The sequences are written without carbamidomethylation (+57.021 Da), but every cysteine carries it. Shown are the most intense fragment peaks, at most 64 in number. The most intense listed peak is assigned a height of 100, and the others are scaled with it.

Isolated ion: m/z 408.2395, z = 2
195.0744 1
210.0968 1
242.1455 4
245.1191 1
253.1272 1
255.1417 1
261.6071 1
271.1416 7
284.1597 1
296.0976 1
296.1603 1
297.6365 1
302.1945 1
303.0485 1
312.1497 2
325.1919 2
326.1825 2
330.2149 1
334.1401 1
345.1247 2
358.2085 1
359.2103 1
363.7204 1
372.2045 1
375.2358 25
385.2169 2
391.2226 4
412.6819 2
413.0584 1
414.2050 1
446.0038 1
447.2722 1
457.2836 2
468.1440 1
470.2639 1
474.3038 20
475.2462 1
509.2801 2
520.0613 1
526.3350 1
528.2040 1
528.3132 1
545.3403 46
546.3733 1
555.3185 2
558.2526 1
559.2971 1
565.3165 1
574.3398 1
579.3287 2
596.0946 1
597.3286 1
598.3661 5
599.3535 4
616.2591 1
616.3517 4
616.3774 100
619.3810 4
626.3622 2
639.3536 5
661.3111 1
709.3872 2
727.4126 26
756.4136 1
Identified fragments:
b3-18 253.13
b3 271.14
y3-17 358.21
y7-18(2+) 363.72
y3 375.24
y4 474.30
y5-17 528.31
y5 545.34
y6-18 598.37
y6-17 599.35
y6 616.38
y7-17 727.41
Best match: AQAAVISR [99%]
Molecular formula: C34H62N12O11; Calculated mass: 814.4661 Da; Precursor error: -2.0 ppm; Explained intensity: 74%; Cleavages seen: 4 of 7; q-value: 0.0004; Observed mass: 814.464 Da; Order taken from the database: A1-Q2, I6-R8

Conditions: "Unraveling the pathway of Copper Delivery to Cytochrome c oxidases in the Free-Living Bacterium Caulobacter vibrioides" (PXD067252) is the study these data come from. Organism(s): Caulobacter vibrioides NA1000. Sample details: strain: NA1000; material: whole cells. Enzyme: trypsin. Spectra were acquired on timsTOF Pro.